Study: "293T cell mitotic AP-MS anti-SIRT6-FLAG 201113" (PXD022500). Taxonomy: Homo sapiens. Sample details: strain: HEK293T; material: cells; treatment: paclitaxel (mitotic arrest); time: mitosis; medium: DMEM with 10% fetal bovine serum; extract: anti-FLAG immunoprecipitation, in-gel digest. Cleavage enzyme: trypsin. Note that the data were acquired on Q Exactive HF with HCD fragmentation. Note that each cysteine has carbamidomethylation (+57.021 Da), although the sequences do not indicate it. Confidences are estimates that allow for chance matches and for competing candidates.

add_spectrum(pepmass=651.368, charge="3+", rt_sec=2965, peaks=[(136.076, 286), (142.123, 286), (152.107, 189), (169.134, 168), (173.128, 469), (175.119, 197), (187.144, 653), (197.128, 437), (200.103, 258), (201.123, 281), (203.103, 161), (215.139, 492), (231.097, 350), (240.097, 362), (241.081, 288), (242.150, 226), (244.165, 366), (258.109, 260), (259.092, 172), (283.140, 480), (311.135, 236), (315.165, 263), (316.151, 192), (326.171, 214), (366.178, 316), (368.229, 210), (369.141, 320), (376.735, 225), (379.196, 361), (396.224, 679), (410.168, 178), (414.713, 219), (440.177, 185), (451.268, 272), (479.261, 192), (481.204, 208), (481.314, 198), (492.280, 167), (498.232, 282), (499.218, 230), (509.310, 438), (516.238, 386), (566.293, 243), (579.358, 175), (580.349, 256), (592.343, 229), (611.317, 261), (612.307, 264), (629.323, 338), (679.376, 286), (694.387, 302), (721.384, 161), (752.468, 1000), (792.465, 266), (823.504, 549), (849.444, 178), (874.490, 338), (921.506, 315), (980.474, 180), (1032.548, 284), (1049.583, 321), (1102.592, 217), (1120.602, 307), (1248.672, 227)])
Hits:
1. QQSTALQASTLAPANLLPK (0.90)
Monoisotopic mass: 1951.0738 Da | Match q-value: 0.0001 | Protein match: Zinc finger protein 592 (ZNF592, Q92610) | Residues: 483-501 | Taxon: Homo sapiens | Precursor neutral mass: 1951.082 Da
Assigned peaks: [(752.468, "y7"), (396.224, "internal-PANL"), (823.504, "y8"), (283.140, "internal-PAN"), (509.310, "internal-PANLL"), (516.238, "b5"), (244.165, "y2"), (240.097, "b2-NH3"), (629.323, "b6"), (498.232, "b5-H2O"), (612.307, "b6-NH3"), (611.317, "b6-H2O"), (499.218, "b5-NH3"), (376.735, "y7(2+)"), (368.229, "y7-NH3(2+)")]